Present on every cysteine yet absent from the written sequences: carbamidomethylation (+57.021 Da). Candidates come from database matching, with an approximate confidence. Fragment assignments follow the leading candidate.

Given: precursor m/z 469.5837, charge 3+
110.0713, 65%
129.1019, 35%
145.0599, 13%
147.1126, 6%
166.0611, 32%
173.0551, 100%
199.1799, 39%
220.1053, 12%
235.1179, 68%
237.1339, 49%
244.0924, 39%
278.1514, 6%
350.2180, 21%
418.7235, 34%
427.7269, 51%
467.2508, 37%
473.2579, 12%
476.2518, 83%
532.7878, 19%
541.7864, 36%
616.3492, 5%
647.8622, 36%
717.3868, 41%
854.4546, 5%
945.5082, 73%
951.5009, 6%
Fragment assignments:
110.0713  immonium H
145.0599  a2
173.0551  b2
235.1179  int. PH
244.0924  b3
418.7235  y8-H2O++
427.7269  y8++
467.2508  y9-H2O++
476.2518  y9++
532.7878  y10++
717.3868  y7
854.4546  y8
951.5009  y9
Likeliest peptide: DGAVLPHTVGDVAR
Confidence in the match: confident
Other possibilities: none in contention
Modified residues: none
Monoisotopic mass: 1405.7314 Da
Backbone bonds with an ion: 6 of 13
Protein match: Dihydroorotase (pyrC, Q88NW7)
Residues: 19-32
Taxon: Pseudomonas putida

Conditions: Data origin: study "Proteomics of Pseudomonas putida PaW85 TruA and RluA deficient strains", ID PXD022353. Species sampled: Pseudomonas putida KT2440. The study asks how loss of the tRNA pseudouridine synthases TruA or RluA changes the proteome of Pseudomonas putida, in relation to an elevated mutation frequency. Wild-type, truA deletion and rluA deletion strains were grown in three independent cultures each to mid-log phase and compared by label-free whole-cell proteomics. Sample details: strain: PaW85 (KT2440 isogenic); material: whole cells; genotype: truA deletion; medium: M9 glucose + casamino acids; time: mid-log phase. Digestion of the proteins employed trypsin. Recorded on LTQ Orbitrap XL.